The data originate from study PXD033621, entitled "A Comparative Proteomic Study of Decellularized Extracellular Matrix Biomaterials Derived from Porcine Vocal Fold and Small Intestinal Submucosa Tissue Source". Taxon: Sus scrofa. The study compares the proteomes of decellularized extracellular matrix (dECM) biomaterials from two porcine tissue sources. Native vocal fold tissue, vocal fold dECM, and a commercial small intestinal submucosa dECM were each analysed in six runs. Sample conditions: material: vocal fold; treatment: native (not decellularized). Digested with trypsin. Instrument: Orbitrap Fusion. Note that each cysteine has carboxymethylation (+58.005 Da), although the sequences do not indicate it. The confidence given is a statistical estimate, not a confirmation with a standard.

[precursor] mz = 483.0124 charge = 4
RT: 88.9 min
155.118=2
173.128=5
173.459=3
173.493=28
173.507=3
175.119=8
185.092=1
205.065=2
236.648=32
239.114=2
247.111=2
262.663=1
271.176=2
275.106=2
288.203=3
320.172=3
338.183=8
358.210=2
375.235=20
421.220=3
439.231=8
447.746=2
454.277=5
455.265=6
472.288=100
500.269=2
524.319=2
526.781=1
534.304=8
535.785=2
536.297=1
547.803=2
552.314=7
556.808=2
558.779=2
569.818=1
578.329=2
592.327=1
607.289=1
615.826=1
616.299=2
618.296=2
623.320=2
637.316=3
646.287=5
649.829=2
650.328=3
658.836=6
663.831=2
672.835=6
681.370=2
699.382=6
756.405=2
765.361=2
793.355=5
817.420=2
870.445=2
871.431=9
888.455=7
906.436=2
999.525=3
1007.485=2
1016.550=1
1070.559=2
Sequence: SIHTLFGDKLCAIPSLR
Chance of being right: 99%
Modifications: only the fixed ones | Calculated monoisotopic mass: 1928.0190 Da | Matched intensity: 73% | Backbone bonds with an ion: 14 of 16
Assigned peaks:
- y1 +R, 175.119
- y2 +L, 288.203
- y3 +S, 375.235
- y4 +P, 472.288
- y4 2+, 236.648
- y7 +CAI, 817.420
- y11 2+, 615.826
- b3 +SIH, 338.183
- b4 +T, 439.231
- b5 +L, 552.314
- b6 +F, 699.382
- b7 +G, 756.405
- b8 +D, 871.431
- b9 +K, 999.525
- b9 2+, 500.269
- b10 2+ +L, 556.808
- b11 2+ +C, 637.316
- b12 2+ +A, 672.835
- y2-NH3, 271.176
- y3-NH3, 358.210
- y4-H2O, 454.277
- y4-NH3, 455.265
- b3-H2O, 320.172
- b4-H2O, 421.220
- b5-H2O, 534.304
- b6-H2O, 681.370
- b10-H2O 2+, 547.803
- b12-H2O 2+, 663.831
- a2, 173.128
- a5, 524.319
- internal PS, 185.092
- internal HT, 239.114
- internal LC-CO, 247.111
- internal LC, 275.106